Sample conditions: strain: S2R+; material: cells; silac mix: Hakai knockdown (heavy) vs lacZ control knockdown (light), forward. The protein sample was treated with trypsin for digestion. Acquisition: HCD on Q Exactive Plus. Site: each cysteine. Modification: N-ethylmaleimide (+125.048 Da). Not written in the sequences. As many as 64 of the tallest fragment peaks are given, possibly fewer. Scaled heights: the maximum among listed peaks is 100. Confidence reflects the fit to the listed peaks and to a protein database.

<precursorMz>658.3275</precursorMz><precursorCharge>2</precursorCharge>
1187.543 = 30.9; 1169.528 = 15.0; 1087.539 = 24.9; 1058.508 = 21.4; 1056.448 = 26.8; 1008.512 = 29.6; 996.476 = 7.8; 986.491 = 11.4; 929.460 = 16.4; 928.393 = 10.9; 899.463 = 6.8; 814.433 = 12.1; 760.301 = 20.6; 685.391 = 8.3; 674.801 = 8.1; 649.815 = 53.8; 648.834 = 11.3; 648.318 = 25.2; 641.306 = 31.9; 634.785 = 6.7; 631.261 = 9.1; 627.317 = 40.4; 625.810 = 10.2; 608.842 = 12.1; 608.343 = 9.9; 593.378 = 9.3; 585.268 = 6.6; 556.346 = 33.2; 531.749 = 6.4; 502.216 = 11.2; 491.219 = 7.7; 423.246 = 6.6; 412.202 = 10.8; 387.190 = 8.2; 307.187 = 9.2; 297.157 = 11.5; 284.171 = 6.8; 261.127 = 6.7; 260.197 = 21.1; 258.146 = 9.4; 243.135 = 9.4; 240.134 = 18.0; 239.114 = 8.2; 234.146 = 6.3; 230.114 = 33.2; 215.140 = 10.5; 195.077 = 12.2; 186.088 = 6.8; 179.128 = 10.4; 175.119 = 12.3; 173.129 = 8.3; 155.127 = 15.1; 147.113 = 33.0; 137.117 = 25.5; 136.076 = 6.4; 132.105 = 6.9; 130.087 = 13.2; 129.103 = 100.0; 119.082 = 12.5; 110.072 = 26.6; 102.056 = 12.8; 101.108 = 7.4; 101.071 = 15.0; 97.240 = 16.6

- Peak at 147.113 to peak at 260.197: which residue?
  They sit 113.084 apart, and that matches leucine or isoleucine (L/I) (residue mass 113.084).

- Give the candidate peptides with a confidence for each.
  KEEDEEPAQIK 99%

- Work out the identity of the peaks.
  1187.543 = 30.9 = y10; 1169.528 = 15.0 = b10; 1087.539 = 24.9 = unknown; 1058.508 = 21.4 = y9; 1056.448 = 26.8 = b9; 1008.512 = 29.6 = unknown; 996.476 = 7.8 = unknown; 986.491 = 11.4 = unknown; 929.460 = 16.4 = y8; 928.393 = 10.9 = b8; 899.463 = 6.8 = unknown; 814.433 = 12.1 = y7; 760.301 = 20.6 = b6; 685.391 = 8.3 = y6; 674.801 = 8.1 = unknown; 649.815 = 53.8 = parent-NH3²⁺; 648.834 = 11.3 = unknown; 648.318 = 25.2 = unknown; 641.306 = 31.9 = unknown; 634.785 = 6.7 = unknown; 631.261 = 9.1 = b5; 627.317 = 40.4 = unknown; 625.810 = 10.2 = unknown; 608.842 = 12.1 = unknown; 608.343 = 9.9 = unknown; 593.378 = 9.3 = unknown; 585.268 = 6.6 = b10²⁺; 556.346 = 33.2 = y5; 531.749 = 6.4 = unknown; 502.216 = 11.2 = b4; 491.219 = 7.7 = unknown; 423.246 = 6.6 = unknown; 412.202 = 10.8 = unknown; 387.190 = 8.2 = b3; 307.187 = 9.2 = unknown; 297.157 = 11.5 = PAQ internal; 284.171 = 6.8 = unknown; 261.127 = 6.7 = unknown; 260.197 = 21.1 = y2; 258.146 = 9.4 = b2; 243.135 = 9.4 = unknown; 240.134 = 18.0 = b2-H2O; 239.114 = 8.2 = unknown; 234.146 = 6.3 = unknown; 230.114 = 33.2 = unknown; 215.140 = 10.5 = unknown; 195.077 = 12.2 = unknown; 186.088 = 6.8 = unknown; 179.128 = 10.4 = unknown; 175.119 = 12.3 = unknown; 173.129 = 8.3 = unknown; 155.127 = 15.1 = unknown; 147.113 = 33.0 = y1; 137.117 = 25.5 = unknown; 136.076 = 6.4 = unknown; 132.105 = 6.9 = unknown; 130.087 = 13.2 = y1-NH3; 129.103 = 100.0 = y1-H2O; 119.082 = 12.5 = unknown; 110.072 = 26.6 = unknown; 102.056 = 12.8 = imm(E); 101.108 = 7.4 = a1; 101.071 = 15.0 = imm(Q); 97.240 = 16.6 = unknown

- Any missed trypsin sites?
  1: after K1.